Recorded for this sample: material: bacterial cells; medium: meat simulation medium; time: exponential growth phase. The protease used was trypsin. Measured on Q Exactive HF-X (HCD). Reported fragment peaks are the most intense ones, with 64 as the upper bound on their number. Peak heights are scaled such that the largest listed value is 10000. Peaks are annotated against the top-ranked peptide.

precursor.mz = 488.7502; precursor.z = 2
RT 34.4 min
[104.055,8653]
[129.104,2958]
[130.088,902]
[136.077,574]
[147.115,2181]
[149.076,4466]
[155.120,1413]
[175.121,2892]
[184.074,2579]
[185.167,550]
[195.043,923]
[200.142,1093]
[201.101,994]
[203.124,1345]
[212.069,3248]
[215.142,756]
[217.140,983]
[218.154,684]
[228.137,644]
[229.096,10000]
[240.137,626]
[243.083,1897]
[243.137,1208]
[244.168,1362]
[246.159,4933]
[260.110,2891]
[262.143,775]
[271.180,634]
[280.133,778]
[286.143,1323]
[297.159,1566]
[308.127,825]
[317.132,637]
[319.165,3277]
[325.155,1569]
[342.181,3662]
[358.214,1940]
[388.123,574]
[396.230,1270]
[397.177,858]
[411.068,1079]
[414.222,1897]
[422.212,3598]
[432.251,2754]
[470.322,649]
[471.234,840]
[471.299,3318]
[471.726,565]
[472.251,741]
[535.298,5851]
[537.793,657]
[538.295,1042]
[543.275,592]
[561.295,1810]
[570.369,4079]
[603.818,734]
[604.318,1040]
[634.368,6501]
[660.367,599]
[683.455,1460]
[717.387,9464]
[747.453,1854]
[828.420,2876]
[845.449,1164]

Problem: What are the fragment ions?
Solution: 147.12 y1, 262.14 y2, 319.17 y3, 432.25 y4, 561.30 y5, 660.37 y6, 717.39 y7, 845.45 y8, 260.11 b2, 317.13 b3, 129.10 y1-H2O, 130.09 y1-NH3, 828.42 y8-NH3, 414.22 y8-H2O 2+, 243.08 b2-NH3, 286.14 int. GVE, 104.06 imm. M

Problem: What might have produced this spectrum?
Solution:
1. MQGVEIGDK	99%

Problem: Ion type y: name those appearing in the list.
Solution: y1, y2, y3, y4, y5, y6, y7 and y8.

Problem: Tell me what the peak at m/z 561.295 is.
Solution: The ion observed at m/z 561.295 is y5. It represents the last 5 residues (EIGDK), charge 1+.

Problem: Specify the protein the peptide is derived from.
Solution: DNA-directed RNA polymerase subunit beta' (rpoC, A0A2R7ZTM7, Carnobacterium divergens), residues 1058 to 1066; it is shared, with other genes numbering 1.